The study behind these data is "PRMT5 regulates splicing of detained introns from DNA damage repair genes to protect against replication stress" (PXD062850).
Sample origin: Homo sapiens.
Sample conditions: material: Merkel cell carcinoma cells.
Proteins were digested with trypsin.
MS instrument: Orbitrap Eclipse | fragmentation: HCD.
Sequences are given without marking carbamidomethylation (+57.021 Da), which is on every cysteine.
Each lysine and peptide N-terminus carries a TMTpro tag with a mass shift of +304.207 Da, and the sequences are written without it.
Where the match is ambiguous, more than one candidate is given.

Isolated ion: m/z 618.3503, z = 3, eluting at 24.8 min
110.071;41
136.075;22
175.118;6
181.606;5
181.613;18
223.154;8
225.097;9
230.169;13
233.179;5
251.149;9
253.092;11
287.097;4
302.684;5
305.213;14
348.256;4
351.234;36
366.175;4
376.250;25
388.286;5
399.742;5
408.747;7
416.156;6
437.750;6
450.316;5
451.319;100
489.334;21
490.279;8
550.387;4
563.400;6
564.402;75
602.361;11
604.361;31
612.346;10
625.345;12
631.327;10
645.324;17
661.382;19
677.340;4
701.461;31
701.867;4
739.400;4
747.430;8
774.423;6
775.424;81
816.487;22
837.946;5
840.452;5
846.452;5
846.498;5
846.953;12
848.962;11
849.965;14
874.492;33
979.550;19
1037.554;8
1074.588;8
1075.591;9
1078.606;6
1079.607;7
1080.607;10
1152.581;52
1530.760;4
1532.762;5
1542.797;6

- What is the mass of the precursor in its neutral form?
  1852.029 Da, i.e. (m/z − 1.00728) × 3.

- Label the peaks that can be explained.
  110.071 [immonium H], 136.075 [immonium Y], 223.154 [int HL-CO], 225.097 [int DH-CO], 251.149 [int HL], 253.092 [int DH], 287.097 [int DGN], 305.213 [whole tag], 348.256 [a1], 351.234 [y3²⁺], 366.175 [int DHL], 376.250 [b1], 399.742 [y4-H2O²⁺], 408.747 [y4²⁺], 416.156 [int YDH], 451.319 [y1], 489.334 [b2], 490.279 [y5²⁺], 564.402 [y2], 604.361 [b3], 612.346 [precursor-H2O³⁺], 625.345 [y8²⁺], 645.324 [b9²⁺], 661.382 [b4], 701.461 [y3], 701.867 [b10²⁺], 739.400 [y10²⁺], 747.430 [a5], 775.424 [b5], 816.487 [y4], 846.498 [a6], 874.492 [b6], 979.550 [y5], 1037.554 [b7], 1152.581 [b8]

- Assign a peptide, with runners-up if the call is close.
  {"ALDGNVYDHLK": "99%"}

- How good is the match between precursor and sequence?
  The mass error is -2.7 ppm, as the calculated m/z is 618.3519.